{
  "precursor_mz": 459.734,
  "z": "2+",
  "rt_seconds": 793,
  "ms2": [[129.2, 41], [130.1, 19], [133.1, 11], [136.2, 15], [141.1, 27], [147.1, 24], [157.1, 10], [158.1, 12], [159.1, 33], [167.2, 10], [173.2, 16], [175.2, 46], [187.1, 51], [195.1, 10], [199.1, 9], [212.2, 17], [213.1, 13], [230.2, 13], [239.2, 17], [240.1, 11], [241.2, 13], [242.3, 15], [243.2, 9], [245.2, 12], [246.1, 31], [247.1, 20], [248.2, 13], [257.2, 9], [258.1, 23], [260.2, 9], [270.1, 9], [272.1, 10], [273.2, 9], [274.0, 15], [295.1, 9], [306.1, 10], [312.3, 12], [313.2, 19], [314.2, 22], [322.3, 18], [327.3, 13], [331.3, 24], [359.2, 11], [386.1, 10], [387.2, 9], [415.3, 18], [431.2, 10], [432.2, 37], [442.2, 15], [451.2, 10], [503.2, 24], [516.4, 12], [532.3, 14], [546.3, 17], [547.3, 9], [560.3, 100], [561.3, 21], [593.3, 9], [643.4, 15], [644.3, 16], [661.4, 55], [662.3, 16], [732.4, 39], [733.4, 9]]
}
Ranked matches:
* ADATGATGVR (prob. 99%)
Mods: none
Molecular formula: C36H63N13O15
Theoretical neutral mass: 917.4567 Da
Share of listed intensity explained: 52%
Bonds covered: 7 of 9
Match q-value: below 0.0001
Protein match: Kinesin-like protein KIF16B (KIF16B, Q96L93)
Protein positions: 259-268
Neutral mass: 917.453 Da
Order not shown by the fragments: A1-D2, G8-V9
Fragment assignments:
y(1): 175.2
y(3): 331.3
y(4): 432.2
y(5): 503.2
y(6): 560.3
y(7): 661.4
y(8): 732.4
b(2): 187.1
b(3): 258.1
b(4): 359.2
y(1)-H2O: 157.1
y(1)-NH3: 158.1
y(2)-NH3: 257.2
y(3)-H2O: 313.2
y(3)-NH3: 314.2
y(7)-H2O: 643.4
y(7)-NH3: 644.3
a(2): 159.1
a(3): 230.2
y(4)-NH3 or y(9)-H2O^2+: 415.3
y(6) isotope: 561.3
y(7) isotope: 662.3
y(8) isotope: 733.4

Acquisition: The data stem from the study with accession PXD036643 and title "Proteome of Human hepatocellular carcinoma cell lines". The sample was obtained from Homo sapiens. Sample details: run type: fraction series; strain: HCCLM3; material: cultured cells; health: hepatocellular carcinoma; medium: DMEM with 10% fetal bovine serum; extract: whole-cell lysate tryptic peptides, high-pH reversed-phase fractionated; fraction: 1. Protease for the digest: trypsin. Fragmentation by HCD; spectra measured on Q Exactive HF. Fragment m/z values are accurate only to about 0.5.